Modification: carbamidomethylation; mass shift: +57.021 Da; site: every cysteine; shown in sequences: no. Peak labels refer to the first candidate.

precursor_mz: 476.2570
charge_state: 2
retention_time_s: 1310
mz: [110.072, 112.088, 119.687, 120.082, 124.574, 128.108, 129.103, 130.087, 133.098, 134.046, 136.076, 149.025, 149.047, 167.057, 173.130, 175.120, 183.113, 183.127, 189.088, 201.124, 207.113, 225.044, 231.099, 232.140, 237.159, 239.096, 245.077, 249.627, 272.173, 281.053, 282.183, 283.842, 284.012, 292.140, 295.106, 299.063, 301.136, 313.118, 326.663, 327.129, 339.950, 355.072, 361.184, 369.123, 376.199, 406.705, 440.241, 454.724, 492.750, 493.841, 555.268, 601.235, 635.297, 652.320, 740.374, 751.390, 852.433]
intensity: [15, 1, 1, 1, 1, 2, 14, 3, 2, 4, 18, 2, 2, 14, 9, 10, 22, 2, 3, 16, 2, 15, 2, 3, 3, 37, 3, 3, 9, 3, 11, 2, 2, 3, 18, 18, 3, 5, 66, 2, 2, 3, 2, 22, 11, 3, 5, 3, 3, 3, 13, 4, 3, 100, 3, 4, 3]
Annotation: y1 175.120; y2 232.140; y3 361.184; y4^2 249.627; y5 555.268; y6 652.320; y6^2 326.663; y7 751.390; y7^2 376.199; y8 852.433; b2 201.124; y6-NH3 635.297; b2-H2O 183.113; b3-H2O 282.183; a2 173.130; internal-PGH 292.140; immonium H 110.072; immonium R-NH3 112.088
Likeliest peptide: VTVPGHEGR 99%
Monoisotopic mass: 950.4934 Da
Precursor mass error: +6.4 ppm
Share of listed intensity explained: 55%
Backbone bonds with an ion: 8 of 8
Species: Homo sapiens
Measured neutral mass: 950.499 Da

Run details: Taxonomy: Homo sapiens. Fragmentation mode: HCD.